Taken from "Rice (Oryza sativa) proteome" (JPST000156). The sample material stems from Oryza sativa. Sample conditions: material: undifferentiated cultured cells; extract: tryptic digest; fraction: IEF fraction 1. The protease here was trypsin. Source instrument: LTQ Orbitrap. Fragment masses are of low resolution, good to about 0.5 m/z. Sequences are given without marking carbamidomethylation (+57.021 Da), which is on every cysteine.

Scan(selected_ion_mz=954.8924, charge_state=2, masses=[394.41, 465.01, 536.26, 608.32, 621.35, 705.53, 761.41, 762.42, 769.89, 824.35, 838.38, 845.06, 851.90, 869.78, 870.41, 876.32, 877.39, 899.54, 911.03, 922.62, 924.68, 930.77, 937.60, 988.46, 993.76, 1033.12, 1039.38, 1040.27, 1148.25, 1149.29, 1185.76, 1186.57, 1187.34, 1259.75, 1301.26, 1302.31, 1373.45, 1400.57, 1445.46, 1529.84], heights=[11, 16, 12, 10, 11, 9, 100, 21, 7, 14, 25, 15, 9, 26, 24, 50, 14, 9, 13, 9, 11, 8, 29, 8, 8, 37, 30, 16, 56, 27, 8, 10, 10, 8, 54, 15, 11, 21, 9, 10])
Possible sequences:
#1 GYCQVDFYDPGAAASCK, probability 99%
Modifications: only the fixed ones | Mass error: -6.1 ppm | Bonds covered: 9 of 16 | From protein: Os09g0476100 protein (Os09g0476100, Q651Z0) | Location: 227-243
Peak identities: y4 465.01 | y5 536.26 | y8 761.41 | y9 876.32 | y10 1039.38 | y11 1186.57 | y12 1301.26 | y13 1400.57 | y15(2+) 845.06 | b5 608.32 | b7 870.41 | b8 1033.12 | b9 1148.25 | b12 1373.45 | y8 iso1 762.42 | y9 iso1 877.39 | y10 iso1 1040.27 | b9 iso1 1149.29